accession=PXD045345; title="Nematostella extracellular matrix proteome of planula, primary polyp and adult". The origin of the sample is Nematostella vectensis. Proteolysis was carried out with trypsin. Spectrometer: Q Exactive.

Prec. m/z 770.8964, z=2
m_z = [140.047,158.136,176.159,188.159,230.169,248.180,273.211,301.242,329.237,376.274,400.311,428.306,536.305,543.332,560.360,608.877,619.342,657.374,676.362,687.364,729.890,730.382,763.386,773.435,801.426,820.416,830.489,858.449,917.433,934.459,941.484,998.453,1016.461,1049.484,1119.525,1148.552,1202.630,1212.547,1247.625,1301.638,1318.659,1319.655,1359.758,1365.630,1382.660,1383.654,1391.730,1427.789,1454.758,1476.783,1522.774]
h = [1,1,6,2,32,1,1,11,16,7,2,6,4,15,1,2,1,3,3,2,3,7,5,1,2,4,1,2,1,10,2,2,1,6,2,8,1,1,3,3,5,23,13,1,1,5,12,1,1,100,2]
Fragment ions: y(1) +K(+229.16) = 376.274, y(2) +C(+57.02) = 536.305, y(7) = 998.453, y(9) +VD = 1212.547, b(1) +(+229.16)-V = 329.237, b(2) +V = 428.306, b(3) +D = 543.332, b(4) +N = 657.374, b(6) +GS = 801.426, b(7) +G = 858.449, y(3)-CH4SO = 619.342, y(4)-CH4SO = 676.362, y(6)-CH4SO = 820.416, y(7)-CH4SO = 934.459, y(8)-CH4SO = 1049.484, y(9)-CH4SO = 1148.552, b(8)-CH4SO = 941.484, a(1) = 301.242, a(2) = 400.311, a(6) = 773.435, intact tag = 230.169
Peptide: (+229.16)-VVDNGSGM(+15.99)C(+57.02)K(+229.16) (99%)
Formula: C57[13C]8H111N15[15N]2O21S2; Precursor error: -0.5 ppm; Matched intensity: 39%; Bond coverage: 8 of 9; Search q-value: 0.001; Observed mass: 1539.778 Da; Peptide ends: one end was not made by the enzyme; Order taken from the database: G5-S6